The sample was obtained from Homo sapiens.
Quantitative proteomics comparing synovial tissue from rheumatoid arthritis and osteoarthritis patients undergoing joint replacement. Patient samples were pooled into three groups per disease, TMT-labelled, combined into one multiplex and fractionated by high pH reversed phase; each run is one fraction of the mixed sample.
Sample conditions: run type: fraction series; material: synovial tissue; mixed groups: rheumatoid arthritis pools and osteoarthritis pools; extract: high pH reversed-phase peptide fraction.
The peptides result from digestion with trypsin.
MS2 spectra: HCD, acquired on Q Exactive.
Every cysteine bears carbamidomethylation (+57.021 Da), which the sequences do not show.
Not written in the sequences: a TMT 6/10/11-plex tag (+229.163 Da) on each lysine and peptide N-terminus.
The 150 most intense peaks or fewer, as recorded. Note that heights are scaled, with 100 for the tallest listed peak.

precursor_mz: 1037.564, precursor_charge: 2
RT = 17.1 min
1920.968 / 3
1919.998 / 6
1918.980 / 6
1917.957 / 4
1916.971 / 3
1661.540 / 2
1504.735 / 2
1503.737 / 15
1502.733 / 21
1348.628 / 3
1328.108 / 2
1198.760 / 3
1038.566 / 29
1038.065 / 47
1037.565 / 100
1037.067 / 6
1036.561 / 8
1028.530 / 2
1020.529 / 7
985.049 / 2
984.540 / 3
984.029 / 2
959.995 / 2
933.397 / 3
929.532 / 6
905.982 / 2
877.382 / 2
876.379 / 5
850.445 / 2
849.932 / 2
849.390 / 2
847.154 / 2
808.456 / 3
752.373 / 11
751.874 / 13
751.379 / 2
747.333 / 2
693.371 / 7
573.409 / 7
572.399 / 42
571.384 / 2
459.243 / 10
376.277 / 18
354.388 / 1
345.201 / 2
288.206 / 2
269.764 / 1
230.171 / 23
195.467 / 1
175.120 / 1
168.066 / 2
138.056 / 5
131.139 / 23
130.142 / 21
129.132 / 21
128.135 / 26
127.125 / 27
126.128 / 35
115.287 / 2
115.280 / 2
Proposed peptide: GGDCQEGPKDPVK - 0.98
Formula: C80[13C]12H151N20[15N]3O28S; Protein's organism: Homo sapiens; Observed mass: 2073.113 Da; Order taken from the database: G1-D3, C4-Q5, P8-D10, P11-V12
Peak labels: 126.128: reporter, 127.125: reporter, 128.135: reporter, 129.132: reporter, 130.142: reporter, 131.139: reporter, 230.171: whole tag, 376.277: y1, 459.243: b3, 572.399: y3, 747.333: b5, 751.874: b10 2+, 752.373: b10 2+ 13C, 808.456: y10 2+, 849.932: b12 2+, 876.379: b6, 877.382: b6 13C, 933.397: b7, 1037.565: parent 2+, 1038.065: parent 2+ 13C, 1038.566: parent 2+ 13C2, 1198.760: y7, 1502.733: b10, 1503.737: b10 13C, 1504.735: b10 13C2